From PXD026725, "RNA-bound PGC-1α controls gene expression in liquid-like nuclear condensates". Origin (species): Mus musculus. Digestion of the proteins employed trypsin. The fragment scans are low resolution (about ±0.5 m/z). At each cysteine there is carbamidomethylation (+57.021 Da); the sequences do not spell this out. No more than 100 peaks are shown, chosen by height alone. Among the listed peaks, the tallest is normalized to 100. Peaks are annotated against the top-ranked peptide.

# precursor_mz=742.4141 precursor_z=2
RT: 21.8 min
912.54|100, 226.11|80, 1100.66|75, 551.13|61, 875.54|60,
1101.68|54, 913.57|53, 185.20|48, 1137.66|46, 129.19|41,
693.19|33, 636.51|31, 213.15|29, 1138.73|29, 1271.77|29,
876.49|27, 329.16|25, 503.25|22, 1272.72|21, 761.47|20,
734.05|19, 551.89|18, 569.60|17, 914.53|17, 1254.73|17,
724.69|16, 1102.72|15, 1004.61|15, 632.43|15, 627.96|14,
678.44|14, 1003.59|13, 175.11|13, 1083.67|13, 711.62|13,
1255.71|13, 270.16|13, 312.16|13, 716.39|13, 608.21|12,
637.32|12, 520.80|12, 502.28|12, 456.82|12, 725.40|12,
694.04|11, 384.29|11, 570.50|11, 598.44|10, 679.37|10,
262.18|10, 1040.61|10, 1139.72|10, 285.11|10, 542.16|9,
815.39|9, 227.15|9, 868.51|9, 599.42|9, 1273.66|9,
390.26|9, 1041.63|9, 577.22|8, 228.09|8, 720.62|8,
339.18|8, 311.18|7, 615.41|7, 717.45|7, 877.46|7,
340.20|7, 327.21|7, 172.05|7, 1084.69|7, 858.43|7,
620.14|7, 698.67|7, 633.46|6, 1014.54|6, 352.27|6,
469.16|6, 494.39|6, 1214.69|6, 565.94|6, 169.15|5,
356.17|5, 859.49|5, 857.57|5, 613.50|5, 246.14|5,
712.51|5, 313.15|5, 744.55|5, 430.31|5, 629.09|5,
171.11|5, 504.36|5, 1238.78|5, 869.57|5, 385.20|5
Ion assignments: 175.11 y1+ +R | 262.18 y2+ +S | 390.26 y3+ +K | 503.25 y4+ +L | 632.43 y5+ +E | 761.47 y6+ +E | 875.54 y7+ +N | 1003.59 y8+ +K | 502.28 y8++ | 1100.66 y9+ +P | 551.13 y9++ | 1214.69 y10+ +N | 1271.77 y11+ +G | 636.51 y11++ | 693.19 y12++ +L | 213.15 b2+ +VL | 270.16 b3+ +G | 384.29 b4+ +N | 615.41 y5-NH3+ | 857.57 y7-H2O+ | 858.43 y7-NH3+ | 1083.67 y9-NH3+ | 1254.73 y11-NH3+ | 185.20 a2+ | 504.36 y4+ iso1 | 633.46 y5+ iso1 | 876.49 y7+ iso1 | 1084.69 y9-NH3+ iso1 | 1101.68 y9+ iso1 | 1255.71 y11-NH3+ iso1 | 1272.72 y11+ iso1
Proposed sequence: VLGNPKNEELKSR
Match probability: 99%
Also possible: none found
Molecular formula: C63H110N20O21
Mass error: -1.2 ppm
Share of listed intensity explained: 42%
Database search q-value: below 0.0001
Organism: Mus musculus
Stretches of unproven order: none